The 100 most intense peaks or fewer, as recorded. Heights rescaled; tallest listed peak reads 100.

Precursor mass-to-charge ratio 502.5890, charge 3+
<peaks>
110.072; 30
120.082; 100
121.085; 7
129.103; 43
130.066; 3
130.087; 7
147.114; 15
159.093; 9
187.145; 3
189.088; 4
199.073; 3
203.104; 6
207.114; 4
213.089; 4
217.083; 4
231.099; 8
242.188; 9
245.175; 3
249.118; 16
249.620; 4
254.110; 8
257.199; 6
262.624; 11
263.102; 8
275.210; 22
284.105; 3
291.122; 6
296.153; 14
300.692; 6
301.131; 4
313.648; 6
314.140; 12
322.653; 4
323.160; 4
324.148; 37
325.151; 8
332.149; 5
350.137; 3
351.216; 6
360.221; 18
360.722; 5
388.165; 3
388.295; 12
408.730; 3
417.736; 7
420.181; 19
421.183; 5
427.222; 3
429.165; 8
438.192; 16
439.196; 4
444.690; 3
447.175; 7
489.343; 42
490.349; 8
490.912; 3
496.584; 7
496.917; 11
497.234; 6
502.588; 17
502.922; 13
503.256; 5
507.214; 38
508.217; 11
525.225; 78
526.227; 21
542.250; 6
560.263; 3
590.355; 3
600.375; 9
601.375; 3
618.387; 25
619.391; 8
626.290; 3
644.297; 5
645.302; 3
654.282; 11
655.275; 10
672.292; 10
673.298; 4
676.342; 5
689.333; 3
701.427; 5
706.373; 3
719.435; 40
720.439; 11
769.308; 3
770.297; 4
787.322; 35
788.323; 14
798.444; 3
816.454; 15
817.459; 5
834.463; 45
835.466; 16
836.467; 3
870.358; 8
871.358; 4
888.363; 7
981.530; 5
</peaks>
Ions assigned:
mz,ion
147.114,y1
275.210,y2
388.295,y3
489.343,y4
245.175,y4^2+
618.387,y5
719.435,y6
360.221,y6^2+
834.463,y7
417.736,y7^2+
981.530,y8
324.148,b2
438.192,b3
525.225,b4
672.292,b5
787.322,b6
888.363,b7
444.690,b7^2+
129.103,y1-H2O
130.087,y1-NH3
257.199,y2-H2O
600.375,y5-H2O
300.692,y5-H2O^2+
701.427,y6-H2O
351.216,y6-H2O^2+
816.454,y7-H2O
408.730,y7-H2O^2+
420.181,b3-H2O
507.214,b4-H2O
254.110,b4-H2O^2+
654.282,b5-H2O
769.308,b6-H2O
770.297,b6-NH3
870.358,b7-H2O
296.153,a2
644.297,a5
496.584,precursor-H2O^3+
496.917,precursor-NH3^3+
502.588,precursor^3+
189.088,internal-DT-CO
199.073,internal-DT-H2O
203.104,internal-TQ[Deamidated]-CO
213.089,internal-TQ[Deamidated]-H2O
217.083,internal-DT
231.099,internal-TQ[Deamidated]
242.188,internal-LK
263.102,internal-FD
301.131,internal-WN
314.140,internal-TQ[Deamidated]T-H2O
332.149,internal-TQ[Deamidated]T
350.137,internal-SFD
388.165,internal-WNS
447.175,internal-DTQ[Deamidated]T
110.072,imm H
120.082,imm F
159.093,imm W
121.085,imm F isotope
325.151,b2 isotope
360.722,y6^2+ isotope
421.183,b3-H2O isotope
439.196,b3 isotope
490.349,y4 isotope
502.922,precursor^3+ isotope
503.256,precursor^3+ 2nd isotope
508.217,b4-H2O isotope
526.227,b4 isotope
601.375,y5-H2O isotope
619.391,y5 isotope
645.302,a5 isotope
673.298,b5 isotope
720.439,y6 isotope
788.323,b6 isotope
817.459,y7-H2O isotope
835.466,y7 isotope
836.467,y7 2nd isotope
871.358,b7-H2O isotope
Peptide matches:
#1 HWNSFDTQ[Deamidated]TLKK | 0.99
Chemical formula: C68H100N18O21
Precursor error: +9.4 ppm
Source protein: Natural cytotoxicity triggering receptor 3 ligand 1 (NCR3LG1, Q68D85)
Location: 304-315
Organism: Homo sapiens
Neutral mass: 1504.745 Da

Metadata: The sample derives from Homo sapiens. Protein digestion was performed with trypsin. The peptide ions were fragmented by HCD.